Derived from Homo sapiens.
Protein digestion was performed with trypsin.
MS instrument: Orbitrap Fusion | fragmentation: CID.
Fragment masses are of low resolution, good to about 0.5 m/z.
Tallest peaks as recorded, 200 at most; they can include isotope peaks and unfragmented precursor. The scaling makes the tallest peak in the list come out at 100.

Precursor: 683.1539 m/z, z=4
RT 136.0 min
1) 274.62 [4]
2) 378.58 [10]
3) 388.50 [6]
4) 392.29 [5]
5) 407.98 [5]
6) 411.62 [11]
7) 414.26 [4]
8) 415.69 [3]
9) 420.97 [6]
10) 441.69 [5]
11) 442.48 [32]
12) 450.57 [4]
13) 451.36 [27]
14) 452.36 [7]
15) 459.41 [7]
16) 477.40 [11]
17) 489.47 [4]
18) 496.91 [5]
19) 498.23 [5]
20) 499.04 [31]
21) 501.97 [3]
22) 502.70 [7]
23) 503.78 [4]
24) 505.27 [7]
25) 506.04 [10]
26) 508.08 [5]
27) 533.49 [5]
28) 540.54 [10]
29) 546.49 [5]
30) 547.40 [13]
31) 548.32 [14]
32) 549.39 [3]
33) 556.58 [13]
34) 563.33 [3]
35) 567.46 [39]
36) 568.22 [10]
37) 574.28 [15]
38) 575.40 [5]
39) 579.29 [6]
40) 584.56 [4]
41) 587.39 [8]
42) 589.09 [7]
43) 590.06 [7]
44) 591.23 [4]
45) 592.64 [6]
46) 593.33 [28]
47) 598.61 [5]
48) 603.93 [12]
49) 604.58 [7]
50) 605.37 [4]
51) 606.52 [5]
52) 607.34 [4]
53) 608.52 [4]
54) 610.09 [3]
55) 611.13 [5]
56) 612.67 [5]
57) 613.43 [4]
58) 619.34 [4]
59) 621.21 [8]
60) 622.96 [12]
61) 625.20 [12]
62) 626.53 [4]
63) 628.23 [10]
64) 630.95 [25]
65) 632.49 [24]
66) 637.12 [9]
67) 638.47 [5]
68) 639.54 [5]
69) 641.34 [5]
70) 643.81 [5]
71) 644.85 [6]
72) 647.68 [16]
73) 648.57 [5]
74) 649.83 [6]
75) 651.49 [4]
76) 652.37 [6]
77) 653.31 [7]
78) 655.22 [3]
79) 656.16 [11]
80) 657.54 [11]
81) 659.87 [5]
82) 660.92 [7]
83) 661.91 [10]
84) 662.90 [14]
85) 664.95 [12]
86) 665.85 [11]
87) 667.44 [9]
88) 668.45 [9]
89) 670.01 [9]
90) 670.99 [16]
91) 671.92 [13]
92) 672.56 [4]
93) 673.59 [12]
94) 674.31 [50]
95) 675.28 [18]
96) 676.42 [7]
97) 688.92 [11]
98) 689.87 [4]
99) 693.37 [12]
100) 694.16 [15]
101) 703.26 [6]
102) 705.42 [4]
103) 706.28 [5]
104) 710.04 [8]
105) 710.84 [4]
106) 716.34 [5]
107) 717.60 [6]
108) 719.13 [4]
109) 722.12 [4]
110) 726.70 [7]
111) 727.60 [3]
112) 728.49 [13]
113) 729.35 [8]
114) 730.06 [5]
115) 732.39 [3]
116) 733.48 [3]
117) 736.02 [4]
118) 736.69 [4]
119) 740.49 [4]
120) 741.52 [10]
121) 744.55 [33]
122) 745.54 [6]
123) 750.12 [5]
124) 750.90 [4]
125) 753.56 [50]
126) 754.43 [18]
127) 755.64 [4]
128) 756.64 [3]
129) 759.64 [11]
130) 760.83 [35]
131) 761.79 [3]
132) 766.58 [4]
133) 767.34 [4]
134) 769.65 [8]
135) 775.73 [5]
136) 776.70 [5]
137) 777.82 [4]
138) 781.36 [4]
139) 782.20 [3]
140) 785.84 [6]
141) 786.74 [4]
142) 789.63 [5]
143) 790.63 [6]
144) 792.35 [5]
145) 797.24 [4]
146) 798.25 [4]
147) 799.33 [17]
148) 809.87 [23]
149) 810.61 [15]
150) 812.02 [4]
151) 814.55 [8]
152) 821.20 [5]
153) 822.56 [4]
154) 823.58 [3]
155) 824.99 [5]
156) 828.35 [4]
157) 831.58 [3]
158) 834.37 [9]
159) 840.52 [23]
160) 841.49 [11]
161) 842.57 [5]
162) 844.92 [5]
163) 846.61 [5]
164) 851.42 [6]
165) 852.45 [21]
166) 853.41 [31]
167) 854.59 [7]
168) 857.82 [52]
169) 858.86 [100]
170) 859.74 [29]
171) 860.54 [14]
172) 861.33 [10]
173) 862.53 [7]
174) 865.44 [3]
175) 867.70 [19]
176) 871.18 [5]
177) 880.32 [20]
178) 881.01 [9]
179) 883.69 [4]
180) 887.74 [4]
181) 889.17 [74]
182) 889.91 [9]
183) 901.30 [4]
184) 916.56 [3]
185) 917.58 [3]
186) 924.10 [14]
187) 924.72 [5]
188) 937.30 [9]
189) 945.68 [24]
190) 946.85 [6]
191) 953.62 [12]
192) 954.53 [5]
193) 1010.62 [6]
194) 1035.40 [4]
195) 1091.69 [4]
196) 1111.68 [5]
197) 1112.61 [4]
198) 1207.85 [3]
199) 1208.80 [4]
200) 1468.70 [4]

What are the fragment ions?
[(451.36, "y1 +K(tmtpro)"), (883.69, "y2 +K(tmtpro)"), (442.48, "y2(2+)"), (499.04, "y3(2+) +L"), (567.46, "y4(2+) +H"), (688.92, "y6(2+) +NE"), (753.56, "y7(2+) +E"), (809.87, "y8(2+) +L"), (540.54, "y8(3+)"), (889.17, "y10(2+) +GT"), (593.33, "y10(3+)"), (945.68, "y11(2+) +L"), (630.95, "y11(3+)"), (392.29, "b1 +(tmtpro)-S"), (505.27, "b2 +I"), (693.37, "b4 +ST"), (840.52, "b5 +F"), (953.62, "b6 +L"), (1010.62, "b7 +G"), (1111.68, "b8 +T"), (556.58, "b8(2+)"), (867.70, "b13(2+)"), (924.10, "b14(2+) +L"), (760.83, "b15(3+) +K(tmtpro)"), (547.40, "b8-18(2+)"), (603.93, "b9-18(2+)"), (668.45, "b10-18(2+)"), (477.40, "a2 or b6(2+)"), (574.28, "b3-18 or y9(3+)"), (452.36, "y1+i"), (841.49, "b5+i"), (954.53, "b6+i"), (1112.61, "b8+i")]

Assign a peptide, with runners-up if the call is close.
(tmtpro)-SISTFLGTLENEHLK(tmtpro)K(tmtpro) (prob. 0.99)

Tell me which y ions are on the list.
y1, y2, y3, y4, y6, y7, y8, y10 and y11.

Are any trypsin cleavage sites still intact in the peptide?
1; cleavage was missed after K15.

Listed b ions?
b1, b2, b4, b5, b6, b7, b8, b13, b14 and b15.